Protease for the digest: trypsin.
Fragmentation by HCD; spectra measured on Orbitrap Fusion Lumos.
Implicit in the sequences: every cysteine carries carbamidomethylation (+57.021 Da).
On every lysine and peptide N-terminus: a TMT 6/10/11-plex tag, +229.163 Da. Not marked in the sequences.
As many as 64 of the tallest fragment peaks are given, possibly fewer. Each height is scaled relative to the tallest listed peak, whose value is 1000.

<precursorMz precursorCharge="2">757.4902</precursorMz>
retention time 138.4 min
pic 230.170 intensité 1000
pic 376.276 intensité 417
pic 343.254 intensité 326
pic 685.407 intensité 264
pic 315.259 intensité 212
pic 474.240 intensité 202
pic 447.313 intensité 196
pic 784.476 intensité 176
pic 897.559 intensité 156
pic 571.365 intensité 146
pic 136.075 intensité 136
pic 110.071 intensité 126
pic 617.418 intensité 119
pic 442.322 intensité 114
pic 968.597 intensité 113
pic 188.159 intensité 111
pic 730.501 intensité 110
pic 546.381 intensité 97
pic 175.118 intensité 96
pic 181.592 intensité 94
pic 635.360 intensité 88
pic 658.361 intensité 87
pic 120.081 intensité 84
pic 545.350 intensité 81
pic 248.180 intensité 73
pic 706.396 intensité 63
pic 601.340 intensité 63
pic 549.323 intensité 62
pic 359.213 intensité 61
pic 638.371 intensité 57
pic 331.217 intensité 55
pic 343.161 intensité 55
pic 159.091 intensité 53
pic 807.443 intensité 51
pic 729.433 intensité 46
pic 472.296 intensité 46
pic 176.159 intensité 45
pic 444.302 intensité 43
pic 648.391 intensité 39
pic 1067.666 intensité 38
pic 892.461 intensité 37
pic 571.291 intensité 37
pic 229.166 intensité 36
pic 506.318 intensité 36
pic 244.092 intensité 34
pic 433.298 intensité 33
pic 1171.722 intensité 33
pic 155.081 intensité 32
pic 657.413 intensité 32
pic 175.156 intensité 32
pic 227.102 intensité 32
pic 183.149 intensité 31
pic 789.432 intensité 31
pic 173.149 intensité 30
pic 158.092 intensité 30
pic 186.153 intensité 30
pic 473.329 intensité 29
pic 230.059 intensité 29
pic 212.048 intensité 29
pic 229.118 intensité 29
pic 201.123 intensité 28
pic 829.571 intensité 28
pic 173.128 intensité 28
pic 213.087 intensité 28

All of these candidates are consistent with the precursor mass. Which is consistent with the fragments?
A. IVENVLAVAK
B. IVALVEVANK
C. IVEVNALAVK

The peptide is IVENVLAVAK (A). b and y ions matched: 15 for A, 4 for B and 9 for C.

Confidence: 99%
Peak assignments: y(1) (376.276), y(2) (447.313), y(3) (546.381), y(4) (617.418), y(5) (730.501), y(6) (829.571), y(9) (1171.722), b(1) (343.254), b(2) (442.322), b(3) (571.365), b(4) (685.407), b(5) (784.476), b(6) (897.559), b(7) (968.597), b(8) (1067.666), a(1) (315.259), a(4) (657.413), internal-VE-CO (201.123), internal-VE (229.118), internal-EN (244.092), internal-VEN (343.161), whole tag (230.170)